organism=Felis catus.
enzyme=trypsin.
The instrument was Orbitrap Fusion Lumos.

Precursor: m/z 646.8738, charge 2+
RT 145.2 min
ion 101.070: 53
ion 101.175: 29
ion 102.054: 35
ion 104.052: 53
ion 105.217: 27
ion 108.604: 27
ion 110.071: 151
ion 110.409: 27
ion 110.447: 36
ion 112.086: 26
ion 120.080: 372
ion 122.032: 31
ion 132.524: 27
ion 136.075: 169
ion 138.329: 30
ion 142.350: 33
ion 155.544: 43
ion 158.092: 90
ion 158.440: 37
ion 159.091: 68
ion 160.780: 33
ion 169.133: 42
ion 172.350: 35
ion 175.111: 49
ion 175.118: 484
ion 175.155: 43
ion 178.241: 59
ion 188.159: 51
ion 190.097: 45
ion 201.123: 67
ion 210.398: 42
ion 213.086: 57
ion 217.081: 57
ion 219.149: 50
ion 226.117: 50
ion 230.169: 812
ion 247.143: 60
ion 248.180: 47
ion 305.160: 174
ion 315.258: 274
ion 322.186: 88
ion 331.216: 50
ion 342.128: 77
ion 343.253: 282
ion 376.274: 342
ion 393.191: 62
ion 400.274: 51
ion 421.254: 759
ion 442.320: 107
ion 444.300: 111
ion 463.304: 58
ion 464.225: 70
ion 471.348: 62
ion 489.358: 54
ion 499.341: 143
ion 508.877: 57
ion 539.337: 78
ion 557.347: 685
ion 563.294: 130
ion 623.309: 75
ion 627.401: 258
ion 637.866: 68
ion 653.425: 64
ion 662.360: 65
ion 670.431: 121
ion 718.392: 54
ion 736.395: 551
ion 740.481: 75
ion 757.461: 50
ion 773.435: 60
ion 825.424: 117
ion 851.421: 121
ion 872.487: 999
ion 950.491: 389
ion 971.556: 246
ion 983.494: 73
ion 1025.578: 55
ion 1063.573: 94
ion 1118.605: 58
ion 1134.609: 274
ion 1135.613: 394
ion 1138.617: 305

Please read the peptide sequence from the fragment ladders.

For precursor m/z 646.8738 and charge 2+: neutral mass 1291.733 Da.

y ions in order from the C-terminus, measured from water plus a proton (19.018):
y1 175.118: +156.100 = R
y2 322.186: +147.068 = F
y3 421.254: +99.068 = V
y5 623.309: +202.055 = a gap (could be D + S, in either order)
y6 736.395: +113.086 = L/I
y7 851.421: +115.026 = D
y8 950.491: +99.070 = V
Taking the last y ion from MH+ leaves 342.25 = L/I with the terminal +229.16

b series, read from the N-terminus, beginning at a proton (1.007):
b1 343.253: +342.246 = L/I with the terminal +229.16
b2 442.320: +99.067 = V
b3 557.347: +115.027 = D
b4 670.431: +113.084 = L/I
b5 757.461: +87.030 = S
b6 872.487: +115.026 = D
b7 971.556: +99.069 = V
The whole peptide (MH+ - H2O) lies 303.17 above the last b ion, matching a gap (could be F + R, in either order)

(+229.16)-IVDISDVFR matches; calculated mass 1291.734 Da. These steps cannot tell L from I.

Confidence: 99%
Peak assignments: imm(R-NH3) 112.086, imm(F) 120.080, y1-NH3 158.092, y1 175.118, internal IS 201.123, internal VF-CO 219.149, intact tag 230.169, internal VF 247.143, y2-NH3 305.160, a1 315.258, y2 322.186, b1 343.253, y3 421.254, b2 442.320, b3-H2O 539.337, b3 557.347, y5 623.309, precursor-H2O 2+ 637.866, b4 670.431, y6 736.395, b5 757.461, y7 851.421, b6 872.487, y8 950.491, b7 971.556